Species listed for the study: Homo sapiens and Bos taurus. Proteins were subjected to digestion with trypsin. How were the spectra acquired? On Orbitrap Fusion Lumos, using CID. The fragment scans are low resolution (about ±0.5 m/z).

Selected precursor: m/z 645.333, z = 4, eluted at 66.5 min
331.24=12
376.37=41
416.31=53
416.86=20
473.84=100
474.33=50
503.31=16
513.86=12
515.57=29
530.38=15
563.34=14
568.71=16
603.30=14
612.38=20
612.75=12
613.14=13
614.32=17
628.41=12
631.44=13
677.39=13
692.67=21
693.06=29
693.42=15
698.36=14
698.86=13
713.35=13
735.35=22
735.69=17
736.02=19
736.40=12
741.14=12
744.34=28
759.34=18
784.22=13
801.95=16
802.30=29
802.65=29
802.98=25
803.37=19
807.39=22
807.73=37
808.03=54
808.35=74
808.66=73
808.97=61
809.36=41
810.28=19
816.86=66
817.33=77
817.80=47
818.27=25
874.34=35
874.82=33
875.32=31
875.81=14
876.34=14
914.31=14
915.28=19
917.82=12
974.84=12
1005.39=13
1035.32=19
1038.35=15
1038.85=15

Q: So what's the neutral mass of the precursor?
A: 2577.303 Da, found by subtracting 1.00728 from the m/z and multiplying the difference by 4.

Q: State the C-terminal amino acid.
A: R (arginine).

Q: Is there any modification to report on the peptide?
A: Yes. Modification list: a TMT 6/10/11-plex tag on the N-terminus, a TMT 6/10/11-plex tag on K2 and carbamidomethylation on C10.

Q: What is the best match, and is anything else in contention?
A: {"[+229.1629]-EK[+229.1629]DDIQRAEC[+57.0215]MLQQAER": "99%"}

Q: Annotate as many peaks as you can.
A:
  331.24 a1
  416.31 b3++
  473.84 b4++
  503.31 y4
  530.38 b5++
  614.32 y5-NH3
  631.44 y5
  744.34 y6
  817.33 y13++
  874.34 y14++
  974.84 b12++
  1035.32 y8
  1038.85 b13++